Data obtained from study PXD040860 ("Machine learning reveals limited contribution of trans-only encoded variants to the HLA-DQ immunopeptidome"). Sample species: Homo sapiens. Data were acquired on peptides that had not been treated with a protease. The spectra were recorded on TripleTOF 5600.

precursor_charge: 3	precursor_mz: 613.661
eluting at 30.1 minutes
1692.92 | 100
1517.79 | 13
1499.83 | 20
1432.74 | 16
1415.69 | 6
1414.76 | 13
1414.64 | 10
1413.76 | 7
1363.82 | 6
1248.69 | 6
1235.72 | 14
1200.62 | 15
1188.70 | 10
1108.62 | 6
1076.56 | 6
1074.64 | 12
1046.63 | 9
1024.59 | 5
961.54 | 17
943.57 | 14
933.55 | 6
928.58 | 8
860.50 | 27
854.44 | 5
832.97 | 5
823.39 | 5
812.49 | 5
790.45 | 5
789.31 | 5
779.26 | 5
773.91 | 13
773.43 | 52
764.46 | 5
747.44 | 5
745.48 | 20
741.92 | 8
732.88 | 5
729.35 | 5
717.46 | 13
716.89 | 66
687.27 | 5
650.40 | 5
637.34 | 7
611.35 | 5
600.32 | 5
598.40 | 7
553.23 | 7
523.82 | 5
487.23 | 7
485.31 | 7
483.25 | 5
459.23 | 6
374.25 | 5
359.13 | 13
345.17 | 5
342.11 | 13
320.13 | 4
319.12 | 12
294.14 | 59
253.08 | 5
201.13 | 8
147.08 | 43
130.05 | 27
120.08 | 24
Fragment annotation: imm F (120.08); y1-NH3 (130.05); b2 (201.13); y2 (294.14); b4 (485.31); b5 (598.40); b12^2+ (716.89); y12-H2O^2+ (732.88); b6 (745.48); b13^2+ (773.43); y14-H2O^2+ (854.44); b7 (860.50); a8 (933.55); b8 (961.54); b9 (1074.64); b12-NH3 (1415.69); b12 (1432.74); b14 (1692.92)
Top candidate: ISRKLFDTLNEDLFQ (confident)
Molecular formula: C83H131N21O26 | Calculated mass: 1837.9574 Da | Share of listed intensity explained: 54% | Bonds covered: 10 of 14 | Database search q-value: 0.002 | Protein: Heat shock 70 kDa protein 13 (HSPA13, P48723) | Location: 365-379 | Protein's organism: Homo sapiens | Neutral mass: 1837.961 Da